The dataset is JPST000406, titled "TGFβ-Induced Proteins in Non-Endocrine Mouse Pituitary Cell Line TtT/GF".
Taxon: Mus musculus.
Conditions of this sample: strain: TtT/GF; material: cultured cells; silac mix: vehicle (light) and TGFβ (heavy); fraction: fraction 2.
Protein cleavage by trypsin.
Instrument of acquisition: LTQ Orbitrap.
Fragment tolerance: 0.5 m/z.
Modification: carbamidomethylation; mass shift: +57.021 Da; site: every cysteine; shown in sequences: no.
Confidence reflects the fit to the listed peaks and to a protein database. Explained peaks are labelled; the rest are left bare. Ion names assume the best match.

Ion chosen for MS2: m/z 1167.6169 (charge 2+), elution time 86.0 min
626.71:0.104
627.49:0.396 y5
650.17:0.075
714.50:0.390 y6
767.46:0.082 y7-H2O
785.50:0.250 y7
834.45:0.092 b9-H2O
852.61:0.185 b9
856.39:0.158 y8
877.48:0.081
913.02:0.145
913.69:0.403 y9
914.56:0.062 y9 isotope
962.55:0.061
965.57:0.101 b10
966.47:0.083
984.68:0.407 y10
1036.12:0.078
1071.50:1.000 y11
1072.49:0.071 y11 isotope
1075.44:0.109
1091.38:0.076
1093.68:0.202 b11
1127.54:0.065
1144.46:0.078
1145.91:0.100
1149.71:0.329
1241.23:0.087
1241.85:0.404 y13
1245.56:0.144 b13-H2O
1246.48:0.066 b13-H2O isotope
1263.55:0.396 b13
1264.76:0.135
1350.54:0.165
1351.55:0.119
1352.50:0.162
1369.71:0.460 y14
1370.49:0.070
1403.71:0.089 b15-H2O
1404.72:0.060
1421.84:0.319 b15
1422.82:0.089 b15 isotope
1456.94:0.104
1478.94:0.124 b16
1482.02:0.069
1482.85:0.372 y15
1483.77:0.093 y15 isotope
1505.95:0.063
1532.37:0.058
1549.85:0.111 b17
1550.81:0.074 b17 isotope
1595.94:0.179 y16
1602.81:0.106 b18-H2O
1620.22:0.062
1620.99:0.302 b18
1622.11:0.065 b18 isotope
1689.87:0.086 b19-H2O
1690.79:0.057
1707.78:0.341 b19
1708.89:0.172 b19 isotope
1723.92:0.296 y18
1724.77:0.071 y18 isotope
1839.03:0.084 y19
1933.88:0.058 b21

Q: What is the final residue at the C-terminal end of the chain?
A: Lysine, written K.

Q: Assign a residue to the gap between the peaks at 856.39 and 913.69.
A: With a residue mass of 57.02, glycine (G) matches the gap of 57.30.

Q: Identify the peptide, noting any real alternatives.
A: GPLLDDGALLQAVSAGAASPEFTK[Label:13C(6)] (0.99)

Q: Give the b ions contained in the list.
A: b9, b10, b11, b13, b15, b16, b17, b18, b19 and b21.

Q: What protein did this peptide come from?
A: Protein FAM98A (Fam98a, Q3TJZ6), residues 21 to 44.

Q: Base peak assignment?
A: m/z 1071.50 = y11; the last 11 residues (SAGAASPEFTK), charge 1+.

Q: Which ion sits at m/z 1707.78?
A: Identity of m/z 1707.78: b19 - the first 19 residues (GPLLDDGALLQAVSAGAAS), charge 1+.